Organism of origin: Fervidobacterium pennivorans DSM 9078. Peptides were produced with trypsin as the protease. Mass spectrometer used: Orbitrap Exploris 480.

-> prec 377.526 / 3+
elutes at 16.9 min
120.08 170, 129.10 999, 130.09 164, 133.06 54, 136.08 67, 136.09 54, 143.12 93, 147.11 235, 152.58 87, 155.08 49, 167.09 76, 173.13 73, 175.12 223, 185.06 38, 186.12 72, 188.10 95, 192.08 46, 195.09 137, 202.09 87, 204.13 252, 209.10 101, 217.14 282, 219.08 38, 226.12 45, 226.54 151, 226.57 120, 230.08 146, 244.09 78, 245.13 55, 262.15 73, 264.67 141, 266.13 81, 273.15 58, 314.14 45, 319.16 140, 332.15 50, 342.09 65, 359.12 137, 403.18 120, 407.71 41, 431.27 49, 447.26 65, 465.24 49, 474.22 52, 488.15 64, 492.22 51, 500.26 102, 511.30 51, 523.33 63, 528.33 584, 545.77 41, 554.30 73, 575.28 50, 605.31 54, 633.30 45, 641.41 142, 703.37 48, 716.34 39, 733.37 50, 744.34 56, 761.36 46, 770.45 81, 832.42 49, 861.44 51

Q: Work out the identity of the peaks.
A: y1 +R (175.12), y3 +QK (431.27), y4 +P (528.33), y4²⁺ (264.67), y5 +L (641.41), y6 +E (770.45), y8²⁺ +DN (500.26), y4-NH3 (511.30), a2 (219.08), int DNE (359.12)

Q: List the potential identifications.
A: MDNELPQKR (near certain)

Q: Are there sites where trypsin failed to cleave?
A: 1, namely after K8.

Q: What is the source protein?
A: Arabinose efflux permease family protein (Ferpe_0416, H9UAL3), residues 8 to 16.

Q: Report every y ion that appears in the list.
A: y1, y3, y4, y5, y6 and y8.